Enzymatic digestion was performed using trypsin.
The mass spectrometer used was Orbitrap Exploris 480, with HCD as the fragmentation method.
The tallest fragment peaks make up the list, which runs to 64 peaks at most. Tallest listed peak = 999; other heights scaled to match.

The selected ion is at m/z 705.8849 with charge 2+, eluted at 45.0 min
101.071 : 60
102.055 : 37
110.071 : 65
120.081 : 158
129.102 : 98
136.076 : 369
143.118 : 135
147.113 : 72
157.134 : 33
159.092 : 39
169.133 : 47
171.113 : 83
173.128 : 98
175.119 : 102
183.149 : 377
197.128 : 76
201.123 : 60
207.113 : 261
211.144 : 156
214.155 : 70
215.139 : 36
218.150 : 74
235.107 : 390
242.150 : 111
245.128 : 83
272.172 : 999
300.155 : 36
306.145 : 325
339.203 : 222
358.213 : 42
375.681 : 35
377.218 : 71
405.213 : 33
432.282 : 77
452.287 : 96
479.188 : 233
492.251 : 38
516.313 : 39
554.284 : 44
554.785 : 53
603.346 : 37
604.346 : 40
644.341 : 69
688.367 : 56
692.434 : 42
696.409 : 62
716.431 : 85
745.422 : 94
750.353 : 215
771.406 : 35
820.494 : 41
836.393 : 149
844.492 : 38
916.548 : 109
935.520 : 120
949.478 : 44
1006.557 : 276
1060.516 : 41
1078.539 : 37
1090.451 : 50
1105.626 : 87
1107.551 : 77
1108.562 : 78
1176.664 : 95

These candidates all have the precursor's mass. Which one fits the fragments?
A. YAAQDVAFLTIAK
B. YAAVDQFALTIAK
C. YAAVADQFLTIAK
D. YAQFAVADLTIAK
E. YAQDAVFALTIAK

Option C.

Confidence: 99%
Fragment annotation: 147.113 [y(1)] | 218.150 [y(2)] | 432.282 [y(4)] | 692.434 [y(6)] | 820.494 [y(7)] | 935.520 [y(8)] | 1006.557 [y(9)] | 1105.626 [y(10)] | 1176.664 [y(11)] | 235.107 [b(2)] | 306.145 [b(3)] | 405.213 [b(4)] | 129.102 [y(1)-18] | 201.123 [y(2)-17] | 207.113 [a(2)] | 377.218 [a(4)] | 242.150 [internal AAV] | 101.071 [imm Q] | 120.081 [imm F] | 136.076 [imm Y]